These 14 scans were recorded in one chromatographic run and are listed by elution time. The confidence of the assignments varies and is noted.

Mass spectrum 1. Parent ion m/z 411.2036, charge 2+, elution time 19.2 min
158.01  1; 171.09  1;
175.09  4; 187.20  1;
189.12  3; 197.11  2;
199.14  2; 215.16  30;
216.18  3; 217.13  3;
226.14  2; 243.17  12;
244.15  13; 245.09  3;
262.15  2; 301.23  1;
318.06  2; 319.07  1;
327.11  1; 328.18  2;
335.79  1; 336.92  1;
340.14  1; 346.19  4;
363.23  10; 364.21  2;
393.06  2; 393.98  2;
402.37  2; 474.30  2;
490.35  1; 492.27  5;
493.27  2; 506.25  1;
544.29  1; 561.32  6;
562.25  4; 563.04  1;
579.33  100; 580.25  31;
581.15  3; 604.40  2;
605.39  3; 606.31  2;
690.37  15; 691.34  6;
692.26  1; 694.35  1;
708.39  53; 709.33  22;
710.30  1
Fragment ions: y1 175.09, y2 262.15, y3 363.23, y4 492.27, y5 579.33, y6 708.39, b2 243.17, y2-H2O 244.15, y3-NH3 346.19, y5-H2O 561.32, y6-H2O 690.37, b2-NH3 226.14, a2 215.16, parent-H2O(2+) 402.37, y3 iso1 364.21, y4 iso1 493.27, y5 iso1 580.25, y6 iso1 709.33
Peptide matches:
1. IESETSR 98%
Molecular formula: C32H56N10O15
Intensity explained: 83%

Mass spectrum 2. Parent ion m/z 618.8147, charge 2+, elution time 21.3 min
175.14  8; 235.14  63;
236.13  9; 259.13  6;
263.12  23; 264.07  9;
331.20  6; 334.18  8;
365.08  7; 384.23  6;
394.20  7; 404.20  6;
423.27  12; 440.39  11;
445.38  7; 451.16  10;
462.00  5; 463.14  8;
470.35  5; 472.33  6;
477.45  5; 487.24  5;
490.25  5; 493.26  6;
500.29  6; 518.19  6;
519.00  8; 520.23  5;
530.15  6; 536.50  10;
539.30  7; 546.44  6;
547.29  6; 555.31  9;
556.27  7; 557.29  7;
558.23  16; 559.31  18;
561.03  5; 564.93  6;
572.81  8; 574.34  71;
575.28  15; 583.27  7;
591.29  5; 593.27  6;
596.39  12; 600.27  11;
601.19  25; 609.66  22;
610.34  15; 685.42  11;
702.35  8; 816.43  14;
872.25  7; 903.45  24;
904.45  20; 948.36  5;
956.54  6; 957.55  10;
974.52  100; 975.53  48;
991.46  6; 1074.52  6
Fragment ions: none made
Peptide matches: no confident match

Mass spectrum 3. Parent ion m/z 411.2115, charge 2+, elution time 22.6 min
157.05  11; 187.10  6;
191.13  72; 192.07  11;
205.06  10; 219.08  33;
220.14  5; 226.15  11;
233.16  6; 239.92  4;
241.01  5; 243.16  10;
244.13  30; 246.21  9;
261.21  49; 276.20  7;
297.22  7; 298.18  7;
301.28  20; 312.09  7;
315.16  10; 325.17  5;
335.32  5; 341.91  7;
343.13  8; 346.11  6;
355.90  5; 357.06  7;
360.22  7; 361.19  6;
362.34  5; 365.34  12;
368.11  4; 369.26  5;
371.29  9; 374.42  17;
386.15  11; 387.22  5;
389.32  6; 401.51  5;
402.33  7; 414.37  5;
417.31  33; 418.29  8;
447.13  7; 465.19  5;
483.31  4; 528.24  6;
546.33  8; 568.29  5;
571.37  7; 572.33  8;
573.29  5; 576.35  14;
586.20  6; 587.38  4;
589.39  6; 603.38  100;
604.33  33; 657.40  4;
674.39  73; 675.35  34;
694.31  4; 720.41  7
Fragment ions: y2 261.21, y3 360.22, y4 417.31, y5 546.33, y6 603.38, y7 674.39, b2 219.08, b3 276.20, y2-H2O 243.16, y2-NH3 244.13, y5-H2O 528.24, a2 191.13, y4 iso1 418.29, y6 iso1 604.33
Peptide matches:
1. FAGEGVNK 99%
Molecular formula: C36H56N10O12
Intensity explained: 55%

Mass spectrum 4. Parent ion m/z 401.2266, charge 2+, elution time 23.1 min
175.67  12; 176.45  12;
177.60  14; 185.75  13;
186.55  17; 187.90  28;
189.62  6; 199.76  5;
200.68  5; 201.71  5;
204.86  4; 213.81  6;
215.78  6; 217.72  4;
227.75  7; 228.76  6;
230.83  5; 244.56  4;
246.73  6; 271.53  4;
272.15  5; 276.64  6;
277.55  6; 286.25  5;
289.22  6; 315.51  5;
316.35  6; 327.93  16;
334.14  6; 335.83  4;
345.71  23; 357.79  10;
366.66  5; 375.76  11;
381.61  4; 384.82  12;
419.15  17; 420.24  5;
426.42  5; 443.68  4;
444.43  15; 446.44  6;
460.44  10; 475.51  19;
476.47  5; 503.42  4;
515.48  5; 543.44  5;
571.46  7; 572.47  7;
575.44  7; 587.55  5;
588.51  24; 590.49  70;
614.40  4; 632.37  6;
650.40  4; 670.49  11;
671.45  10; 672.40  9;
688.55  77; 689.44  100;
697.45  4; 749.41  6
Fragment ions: none made
Peptide matches: unassigned

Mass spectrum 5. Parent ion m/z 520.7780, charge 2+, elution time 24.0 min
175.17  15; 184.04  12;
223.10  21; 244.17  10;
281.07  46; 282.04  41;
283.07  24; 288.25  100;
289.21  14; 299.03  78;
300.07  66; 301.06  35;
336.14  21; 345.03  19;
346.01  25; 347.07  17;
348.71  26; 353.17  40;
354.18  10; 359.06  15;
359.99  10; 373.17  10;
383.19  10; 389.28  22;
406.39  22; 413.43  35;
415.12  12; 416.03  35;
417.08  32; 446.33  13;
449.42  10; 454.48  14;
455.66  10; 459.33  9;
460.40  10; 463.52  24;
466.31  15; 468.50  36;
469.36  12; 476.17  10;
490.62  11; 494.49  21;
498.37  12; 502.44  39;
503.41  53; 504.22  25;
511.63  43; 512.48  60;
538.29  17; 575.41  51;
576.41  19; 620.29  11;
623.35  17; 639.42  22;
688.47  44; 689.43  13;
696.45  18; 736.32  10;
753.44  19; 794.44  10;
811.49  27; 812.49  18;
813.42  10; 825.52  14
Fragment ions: y1 175.17, y2 288.25, y5 575.41, y6 688.47, y7 825.52, y7(2+) 413.43, b3 353.17, b4 466.31, b7 753.44, b3-NH3 336.14, b6-H2O 620.29, b7-NH3 736.32, parent-H2O(2+) 511.63, b3 iso1 354.18, y5 iso1 576.41, y6 iso1 689.43
Peptide matches:
1. TNHIATDIR 90%
Molecular formula: C43H73N15O15
Intensity explained: 29%

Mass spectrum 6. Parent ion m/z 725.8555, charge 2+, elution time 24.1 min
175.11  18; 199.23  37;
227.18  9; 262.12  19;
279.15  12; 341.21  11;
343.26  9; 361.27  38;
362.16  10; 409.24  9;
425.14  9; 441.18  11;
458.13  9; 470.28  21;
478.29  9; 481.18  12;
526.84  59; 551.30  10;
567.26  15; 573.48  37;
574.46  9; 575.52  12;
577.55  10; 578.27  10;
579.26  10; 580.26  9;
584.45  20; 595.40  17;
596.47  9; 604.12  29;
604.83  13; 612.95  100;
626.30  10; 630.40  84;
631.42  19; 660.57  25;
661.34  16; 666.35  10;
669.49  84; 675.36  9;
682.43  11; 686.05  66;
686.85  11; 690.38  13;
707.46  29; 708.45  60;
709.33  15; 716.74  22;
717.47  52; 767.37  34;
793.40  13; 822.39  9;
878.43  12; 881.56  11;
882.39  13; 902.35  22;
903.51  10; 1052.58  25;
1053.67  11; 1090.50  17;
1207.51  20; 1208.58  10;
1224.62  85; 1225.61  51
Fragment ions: none made
Peptide matches: unknown

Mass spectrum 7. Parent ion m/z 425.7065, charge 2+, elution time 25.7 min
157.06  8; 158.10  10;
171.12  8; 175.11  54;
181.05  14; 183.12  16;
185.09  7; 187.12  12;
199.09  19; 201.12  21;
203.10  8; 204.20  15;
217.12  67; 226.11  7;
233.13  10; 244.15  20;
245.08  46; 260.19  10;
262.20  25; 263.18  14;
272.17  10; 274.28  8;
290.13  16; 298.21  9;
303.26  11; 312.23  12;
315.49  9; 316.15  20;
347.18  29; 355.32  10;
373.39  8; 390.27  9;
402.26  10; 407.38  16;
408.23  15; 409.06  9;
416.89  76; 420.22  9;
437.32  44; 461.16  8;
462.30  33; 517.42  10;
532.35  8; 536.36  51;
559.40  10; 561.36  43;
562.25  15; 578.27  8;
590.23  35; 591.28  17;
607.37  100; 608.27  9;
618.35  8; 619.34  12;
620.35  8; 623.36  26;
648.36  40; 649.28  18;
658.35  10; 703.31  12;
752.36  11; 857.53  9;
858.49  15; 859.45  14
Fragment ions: none made
Peptide matches: no peptide assigned

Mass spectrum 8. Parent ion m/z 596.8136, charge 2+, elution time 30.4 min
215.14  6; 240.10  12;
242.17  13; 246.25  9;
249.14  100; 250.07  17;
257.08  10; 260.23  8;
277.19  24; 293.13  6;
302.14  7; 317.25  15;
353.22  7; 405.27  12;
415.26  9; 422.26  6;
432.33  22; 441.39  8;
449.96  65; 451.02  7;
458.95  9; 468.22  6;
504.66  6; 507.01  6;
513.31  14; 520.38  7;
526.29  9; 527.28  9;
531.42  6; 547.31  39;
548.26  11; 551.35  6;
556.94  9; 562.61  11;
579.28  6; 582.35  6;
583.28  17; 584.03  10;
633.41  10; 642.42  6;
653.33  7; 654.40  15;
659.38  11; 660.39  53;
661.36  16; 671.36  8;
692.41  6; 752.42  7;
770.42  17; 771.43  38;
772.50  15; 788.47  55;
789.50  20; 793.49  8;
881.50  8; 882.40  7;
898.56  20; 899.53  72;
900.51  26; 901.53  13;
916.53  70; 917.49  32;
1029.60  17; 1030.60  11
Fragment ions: y2 246.25, y3 317.25, y4 432.33, y5 547.31, y6 660.39, y7 788.47, y8 916.53, y8(2+) 458.95, y9 1029.60, b2 277.19, b3 405.27, y4-NH3 415.26, y6-H2O 642.42, y7-H2O 770.42, y7-NH3 771.43, y8-NH3 899.53, y8-H2O(2+) 449.96, a2 249.14, y5 iso1 548.26, y6 iso1 661.36, y7-NH3 iso1 772.50, y7 iso1 789.50, y8-NH3 iso1 900.51, y8 iso1 917.49, y9 iso1 1030.60
Peptide matches:
1. YLQQLDDAVK 99%
Molecular formula: C53H85N13O18
Intensity explained: 68%

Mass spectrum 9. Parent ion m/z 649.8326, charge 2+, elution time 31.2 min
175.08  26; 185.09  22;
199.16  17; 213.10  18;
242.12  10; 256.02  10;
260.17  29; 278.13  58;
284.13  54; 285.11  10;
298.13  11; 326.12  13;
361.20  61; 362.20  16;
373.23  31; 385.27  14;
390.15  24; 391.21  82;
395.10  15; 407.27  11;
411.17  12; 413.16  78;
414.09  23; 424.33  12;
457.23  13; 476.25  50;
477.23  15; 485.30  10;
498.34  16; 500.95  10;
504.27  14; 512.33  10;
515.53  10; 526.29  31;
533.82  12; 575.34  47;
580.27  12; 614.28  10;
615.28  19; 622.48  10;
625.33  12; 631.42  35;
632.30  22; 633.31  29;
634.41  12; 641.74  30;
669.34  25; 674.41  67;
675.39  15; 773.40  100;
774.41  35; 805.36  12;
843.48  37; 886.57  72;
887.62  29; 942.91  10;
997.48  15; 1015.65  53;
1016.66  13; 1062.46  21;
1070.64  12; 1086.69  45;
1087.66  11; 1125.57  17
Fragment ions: none made
Peptide matches: none found

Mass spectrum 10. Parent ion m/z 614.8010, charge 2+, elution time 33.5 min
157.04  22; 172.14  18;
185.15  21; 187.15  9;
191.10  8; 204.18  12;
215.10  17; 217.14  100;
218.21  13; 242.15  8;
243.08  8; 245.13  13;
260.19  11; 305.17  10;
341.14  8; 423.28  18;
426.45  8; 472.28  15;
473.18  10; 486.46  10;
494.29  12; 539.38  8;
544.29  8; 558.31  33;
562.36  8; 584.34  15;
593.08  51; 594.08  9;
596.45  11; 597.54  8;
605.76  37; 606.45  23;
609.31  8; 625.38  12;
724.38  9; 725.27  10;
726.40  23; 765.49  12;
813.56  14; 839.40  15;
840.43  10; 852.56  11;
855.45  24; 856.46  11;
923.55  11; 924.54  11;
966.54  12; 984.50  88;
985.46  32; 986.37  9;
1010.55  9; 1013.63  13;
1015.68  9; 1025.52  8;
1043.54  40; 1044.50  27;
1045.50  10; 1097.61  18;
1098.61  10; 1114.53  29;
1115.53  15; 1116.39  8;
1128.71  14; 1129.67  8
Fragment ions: y2 260.19, y3 423.28, y4 494.29, y5 625.38, y6 726.40, y7 855.45, y8 984.50, y9 1097.61, b2 245.13, y2-H2O 242.15, a2 217.14, parent-H2O(2+) 605.76, y7 iso1 856.46, y8 iso1 985.46, y9 iso1 1098.61
Peptide matches:
1. MIEETMAYLK 99%
Molecular formula: C54H89N11O17S2
Intensity explained: 38%

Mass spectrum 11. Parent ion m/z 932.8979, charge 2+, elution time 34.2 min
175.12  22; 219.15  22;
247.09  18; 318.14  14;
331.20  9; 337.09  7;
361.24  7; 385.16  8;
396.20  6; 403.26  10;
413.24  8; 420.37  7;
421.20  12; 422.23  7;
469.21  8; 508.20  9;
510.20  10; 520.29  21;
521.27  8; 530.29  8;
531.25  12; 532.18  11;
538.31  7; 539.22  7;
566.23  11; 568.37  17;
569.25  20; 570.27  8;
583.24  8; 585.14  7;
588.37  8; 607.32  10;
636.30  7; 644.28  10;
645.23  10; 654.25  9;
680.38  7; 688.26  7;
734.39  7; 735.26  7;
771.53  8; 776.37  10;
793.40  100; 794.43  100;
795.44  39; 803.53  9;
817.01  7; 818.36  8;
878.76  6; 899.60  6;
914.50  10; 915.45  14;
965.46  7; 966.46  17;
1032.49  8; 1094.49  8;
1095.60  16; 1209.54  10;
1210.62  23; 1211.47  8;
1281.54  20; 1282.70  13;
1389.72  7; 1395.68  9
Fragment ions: y4 569.25, y8 1032.49, y11 1389.72, b11 1209.54, y13-H2O(2+) 794.43, y6 or y13(2+) 803.53, y4 iso1 570.27
Peptide matches:
1. SATSEDELNDFSQMYK 40%

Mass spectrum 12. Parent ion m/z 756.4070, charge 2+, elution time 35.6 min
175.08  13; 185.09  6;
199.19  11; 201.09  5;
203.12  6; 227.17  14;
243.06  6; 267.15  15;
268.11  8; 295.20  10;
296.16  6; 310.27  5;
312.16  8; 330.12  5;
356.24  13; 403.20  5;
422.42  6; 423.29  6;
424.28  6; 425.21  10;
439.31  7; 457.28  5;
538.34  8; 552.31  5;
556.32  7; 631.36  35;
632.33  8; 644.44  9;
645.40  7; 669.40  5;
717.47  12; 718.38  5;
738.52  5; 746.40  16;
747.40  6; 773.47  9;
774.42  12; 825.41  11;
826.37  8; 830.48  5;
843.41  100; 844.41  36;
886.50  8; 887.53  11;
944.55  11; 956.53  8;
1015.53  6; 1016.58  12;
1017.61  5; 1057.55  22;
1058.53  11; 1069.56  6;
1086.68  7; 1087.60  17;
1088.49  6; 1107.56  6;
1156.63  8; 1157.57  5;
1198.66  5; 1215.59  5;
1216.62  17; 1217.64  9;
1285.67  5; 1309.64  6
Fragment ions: none made
Peptide matches: none found

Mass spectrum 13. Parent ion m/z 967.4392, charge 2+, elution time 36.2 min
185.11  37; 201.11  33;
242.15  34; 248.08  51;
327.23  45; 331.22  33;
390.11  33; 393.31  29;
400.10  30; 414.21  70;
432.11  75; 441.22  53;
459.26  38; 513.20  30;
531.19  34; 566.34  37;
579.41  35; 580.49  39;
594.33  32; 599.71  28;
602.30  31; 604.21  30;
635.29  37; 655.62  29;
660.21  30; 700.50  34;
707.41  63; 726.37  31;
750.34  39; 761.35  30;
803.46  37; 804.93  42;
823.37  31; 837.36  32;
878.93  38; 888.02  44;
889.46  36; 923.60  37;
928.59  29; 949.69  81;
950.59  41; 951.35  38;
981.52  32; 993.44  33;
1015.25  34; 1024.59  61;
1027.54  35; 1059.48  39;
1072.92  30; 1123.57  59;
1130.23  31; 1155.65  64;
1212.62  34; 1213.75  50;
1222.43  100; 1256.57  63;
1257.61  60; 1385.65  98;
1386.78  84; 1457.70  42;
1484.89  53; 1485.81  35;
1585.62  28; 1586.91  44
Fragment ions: y3 393.31, y4 579.41, y5 707.41, y7 923.60, y8 1024.59, y8(2+) 513.20, y9 1155.65, y10 1256.57, y11 1385.65, y12 1484.89, y13 1585.62, b2 248.08, b6-H2O 660.21, b7-H2O 761.35, b9-H2O 993.44, y10 iso1 1257.61, y11 iso1 1386.78, y12 iso1 1485.81
Peptide matches:
1. C[Carbamidomethyl]STTVETMTSEQWFVK 99%
Molecular formula: C83H128N20O29S2
Intensity explained: 32%

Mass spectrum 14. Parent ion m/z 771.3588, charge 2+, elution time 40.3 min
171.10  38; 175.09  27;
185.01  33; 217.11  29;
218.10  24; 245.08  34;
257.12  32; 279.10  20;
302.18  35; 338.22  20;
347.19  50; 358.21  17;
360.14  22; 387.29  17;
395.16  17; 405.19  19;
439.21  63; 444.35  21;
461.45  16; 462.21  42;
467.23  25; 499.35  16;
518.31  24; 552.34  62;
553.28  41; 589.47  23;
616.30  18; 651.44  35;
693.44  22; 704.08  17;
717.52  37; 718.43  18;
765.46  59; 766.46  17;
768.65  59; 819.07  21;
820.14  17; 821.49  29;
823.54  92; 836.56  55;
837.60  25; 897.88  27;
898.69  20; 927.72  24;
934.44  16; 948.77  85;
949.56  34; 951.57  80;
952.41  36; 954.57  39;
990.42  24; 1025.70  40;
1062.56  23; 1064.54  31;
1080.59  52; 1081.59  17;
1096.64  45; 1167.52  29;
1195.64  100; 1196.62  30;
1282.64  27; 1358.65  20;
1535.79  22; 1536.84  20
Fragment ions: none made
Peptide matches: unknown

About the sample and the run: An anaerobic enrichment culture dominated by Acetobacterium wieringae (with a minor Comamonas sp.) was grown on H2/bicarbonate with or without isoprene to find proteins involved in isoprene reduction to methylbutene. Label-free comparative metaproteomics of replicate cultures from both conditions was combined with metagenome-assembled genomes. Sample details: organism: enrichment culture (Acetobacterium wieringae and Comamonas sp.); material: cells; medium: H2/bicarbonate minimal medium; treatment: isoprene; time: 10 days. Cleavage enzyme: trypsin. MS instrument: Orbitrap Fusion Lumos | fragmentation: HCD. The fragment scans are low resolution (about ±0.5 m/z).